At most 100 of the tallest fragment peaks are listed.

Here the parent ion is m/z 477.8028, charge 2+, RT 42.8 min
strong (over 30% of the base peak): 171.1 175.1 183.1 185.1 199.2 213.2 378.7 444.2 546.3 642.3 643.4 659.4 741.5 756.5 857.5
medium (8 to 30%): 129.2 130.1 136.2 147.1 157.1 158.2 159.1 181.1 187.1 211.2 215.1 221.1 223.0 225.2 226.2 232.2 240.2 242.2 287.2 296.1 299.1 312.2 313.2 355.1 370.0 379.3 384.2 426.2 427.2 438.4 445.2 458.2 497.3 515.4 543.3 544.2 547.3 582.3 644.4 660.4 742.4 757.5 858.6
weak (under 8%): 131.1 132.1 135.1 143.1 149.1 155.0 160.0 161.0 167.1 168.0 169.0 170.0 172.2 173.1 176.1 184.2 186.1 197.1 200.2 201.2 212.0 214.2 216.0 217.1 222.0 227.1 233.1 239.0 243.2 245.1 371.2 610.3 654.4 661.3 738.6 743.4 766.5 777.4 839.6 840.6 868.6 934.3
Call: VVPLTNALK
Estimated probability: 99%
Alternatives: none
Error: +0.1 ppm | Backbone bonds with an ion: 4 of 8 | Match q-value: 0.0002 | Protein match: Adenosine 5'-phosphosulfate reductase (cysH, A0R0W2) | Residues: 128-136 | Organism: Mycolicibacterium smegmatis | Order not shown by the fragments: T5-L8
What each peak is: 171.1 (a2), 756.5 (y7), 546.3 (y5), 659.4 (y6), 199.2 (b2), 378.7 (y7++), 757.5 (y7 M+1), 129.2 (y1-H2O), 660.4 (y6 M+1), 147.1 (y1), 547.3 (y5 M+1), 296.1 (b3), 181.1 (b2-H2O), 242.2 (y2-H2O)

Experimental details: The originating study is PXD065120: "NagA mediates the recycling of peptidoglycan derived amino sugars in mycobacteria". The sample is from Mycolicibacterium smegmatis. The sample was digested using trypsin. Acquired on Orbitrap Fusion. Fragments were measured at unit resolution, so match them within 0.5 m/z.